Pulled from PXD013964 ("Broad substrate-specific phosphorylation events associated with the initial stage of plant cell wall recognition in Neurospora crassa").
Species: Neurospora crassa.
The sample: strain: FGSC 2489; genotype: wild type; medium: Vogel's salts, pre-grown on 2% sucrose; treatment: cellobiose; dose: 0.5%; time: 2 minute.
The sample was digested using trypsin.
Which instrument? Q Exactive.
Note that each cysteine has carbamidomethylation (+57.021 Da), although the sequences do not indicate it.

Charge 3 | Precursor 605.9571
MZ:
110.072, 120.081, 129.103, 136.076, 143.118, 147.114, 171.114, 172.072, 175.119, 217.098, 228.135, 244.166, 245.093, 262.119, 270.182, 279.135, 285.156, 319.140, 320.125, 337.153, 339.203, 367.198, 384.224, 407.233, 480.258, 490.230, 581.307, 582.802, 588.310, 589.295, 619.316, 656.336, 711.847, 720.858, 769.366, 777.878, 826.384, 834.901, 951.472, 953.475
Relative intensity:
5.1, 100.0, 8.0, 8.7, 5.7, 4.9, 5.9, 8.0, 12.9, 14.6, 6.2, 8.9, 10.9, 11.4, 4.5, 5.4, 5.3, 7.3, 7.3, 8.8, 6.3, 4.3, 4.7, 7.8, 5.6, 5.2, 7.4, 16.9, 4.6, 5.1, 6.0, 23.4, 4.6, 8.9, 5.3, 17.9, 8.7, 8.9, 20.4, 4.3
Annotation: 120.081 immonium F, 175.119 y1+, 245.093 b2-NH3+, 262.119 b2+, 480.258 y4+, 581.307 y5+, 582.802 y10++, 656.336 y11++, 711.847 y12-H2O++, 720.858 y12++, 769.366 y13-NH3++, 777.878 y13++, 826.384 y14-NH3++, 834.901 y14++, 951.472 y8+
Candidates:
- FNNEFGRPCLTGTFR - firm, 99%
Modifications: only the fixed ones | Theoretical neutral mass: 1814.8522 Da | Cleavages seen: 9 of 14 | Precursor neutral mass: 1814.849 Da | Stretches of unproven order: G6-R7, P8-L10, G12-F14